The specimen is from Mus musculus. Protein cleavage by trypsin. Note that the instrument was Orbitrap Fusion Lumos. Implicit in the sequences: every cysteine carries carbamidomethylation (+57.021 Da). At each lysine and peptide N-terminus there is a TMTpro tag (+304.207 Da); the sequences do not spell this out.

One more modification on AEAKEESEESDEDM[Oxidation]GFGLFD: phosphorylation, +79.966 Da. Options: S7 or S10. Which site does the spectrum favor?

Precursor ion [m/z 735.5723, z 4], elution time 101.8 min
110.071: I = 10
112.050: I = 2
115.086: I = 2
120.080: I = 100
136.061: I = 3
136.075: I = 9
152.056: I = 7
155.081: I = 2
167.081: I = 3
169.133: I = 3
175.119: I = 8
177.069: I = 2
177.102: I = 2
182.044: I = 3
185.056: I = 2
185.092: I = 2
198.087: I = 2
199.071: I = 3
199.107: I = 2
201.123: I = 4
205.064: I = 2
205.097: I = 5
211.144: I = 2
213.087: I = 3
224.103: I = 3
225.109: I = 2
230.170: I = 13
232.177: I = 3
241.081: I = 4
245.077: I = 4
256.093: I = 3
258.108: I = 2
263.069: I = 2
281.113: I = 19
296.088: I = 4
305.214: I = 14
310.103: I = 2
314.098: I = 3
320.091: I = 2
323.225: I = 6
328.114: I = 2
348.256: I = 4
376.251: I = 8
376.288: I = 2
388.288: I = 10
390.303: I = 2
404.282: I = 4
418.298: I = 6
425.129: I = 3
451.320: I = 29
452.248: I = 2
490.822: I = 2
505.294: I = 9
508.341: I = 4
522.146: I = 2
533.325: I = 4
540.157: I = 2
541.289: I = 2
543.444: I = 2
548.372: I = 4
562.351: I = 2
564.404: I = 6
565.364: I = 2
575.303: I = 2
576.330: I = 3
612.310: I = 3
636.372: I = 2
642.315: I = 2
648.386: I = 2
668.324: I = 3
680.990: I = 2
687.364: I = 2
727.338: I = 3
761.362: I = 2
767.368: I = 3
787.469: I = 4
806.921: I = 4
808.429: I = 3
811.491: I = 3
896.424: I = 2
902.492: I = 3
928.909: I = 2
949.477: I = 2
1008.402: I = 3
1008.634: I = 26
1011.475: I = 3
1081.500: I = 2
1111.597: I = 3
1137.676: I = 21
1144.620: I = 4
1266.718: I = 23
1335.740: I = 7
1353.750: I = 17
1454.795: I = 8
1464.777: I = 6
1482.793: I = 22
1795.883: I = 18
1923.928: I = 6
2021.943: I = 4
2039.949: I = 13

Modification at S10 explains b7 at 1353.750 and b8 at 1482.793; modification at S7 does not. Site = S10; peptide = AEAKEESEES[Phospho]DEDM[Oxidation]GFGLFD.

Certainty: 95%
Fragment ions:
- imm(F), 120.08
- int(M[Oxidation]G-CO), 177.07
- int(GF-CO), 177.10
- int(M[Oxidation]G), 205.06
- int(GF), 205.10
- int(DE), 245.08
- int(DM[Oxidation]), 263.07
- y2, 281.11
- whole tag, 305.21
- int(DM[Oxidation]G), 320.09
- a1, 348.26
- b1, 376.25
- b2, 505.29
- int(KE), 562.35
- b3, 576.33
- b4, 1008.63
- b5, 1137.68
- b6, 1266.72
- b7-H2O, 1335.74
- b7, 1353.75
- a8, 1454.80
- b8-H2O, 1464.78
- b8, 1482.79
- b11-H3PO4, 1795.88
- b13-H3PO4, 2039.95